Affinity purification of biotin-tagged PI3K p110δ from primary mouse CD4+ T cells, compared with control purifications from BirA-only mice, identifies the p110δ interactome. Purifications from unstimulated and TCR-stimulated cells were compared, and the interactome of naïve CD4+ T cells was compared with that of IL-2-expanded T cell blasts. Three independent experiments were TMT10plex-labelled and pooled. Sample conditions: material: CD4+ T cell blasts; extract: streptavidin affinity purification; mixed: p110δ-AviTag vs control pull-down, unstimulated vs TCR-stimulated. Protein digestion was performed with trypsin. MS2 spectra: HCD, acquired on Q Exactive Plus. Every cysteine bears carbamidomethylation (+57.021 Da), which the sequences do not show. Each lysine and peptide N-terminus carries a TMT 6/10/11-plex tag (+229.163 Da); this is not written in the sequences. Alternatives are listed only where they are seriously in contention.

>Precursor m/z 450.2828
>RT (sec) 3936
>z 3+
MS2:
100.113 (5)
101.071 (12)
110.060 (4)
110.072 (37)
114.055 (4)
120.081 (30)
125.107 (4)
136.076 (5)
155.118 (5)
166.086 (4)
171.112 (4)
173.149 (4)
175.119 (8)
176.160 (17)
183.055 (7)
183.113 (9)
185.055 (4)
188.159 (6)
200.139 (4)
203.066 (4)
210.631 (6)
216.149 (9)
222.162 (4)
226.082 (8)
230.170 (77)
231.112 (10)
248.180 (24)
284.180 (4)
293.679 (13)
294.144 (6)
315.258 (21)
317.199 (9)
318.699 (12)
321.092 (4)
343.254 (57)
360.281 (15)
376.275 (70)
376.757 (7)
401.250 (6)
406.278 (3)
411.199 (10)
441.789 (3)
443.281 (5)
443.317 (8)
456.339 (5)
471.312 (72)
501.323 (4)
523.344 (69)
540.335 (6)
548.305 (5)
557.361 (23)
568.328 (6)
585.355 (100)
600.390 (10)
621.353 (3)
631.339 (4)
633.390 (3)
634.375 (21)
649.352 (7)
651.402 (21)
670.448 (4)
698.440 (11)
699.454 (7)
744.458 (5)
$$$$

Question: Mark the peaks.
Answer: 101.071 is Q immonium, 120.081 is F immonium, 230.170 is cleaved tag, 315.258 is a1, 343.254 is b1, 376.275 is y1, 443.317 is a2, 471.312 is b2, 523.344 is y2, 557.361 is a3, 568.328 is b3-NH3, 585.355 is b3, 633.390 is y3-H2O, 634.375 is y3-NH3, 651.402 is y3, 670.448 is a4, 698.440 is b4

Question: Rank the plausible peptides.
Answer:
#1 LQNIQFK | 99%

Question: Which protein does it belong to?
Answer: Short-chain specific acyl-CoA dehydrogenase, mitochondrial (Acads, Q07417), residues 307 to 313.

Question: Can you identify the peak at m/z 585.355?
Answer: m/z 585.355 = b3; the first 3 residues (LQN), charge 1+.

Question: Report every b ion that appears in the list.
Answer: b1, b2, b3 and b4.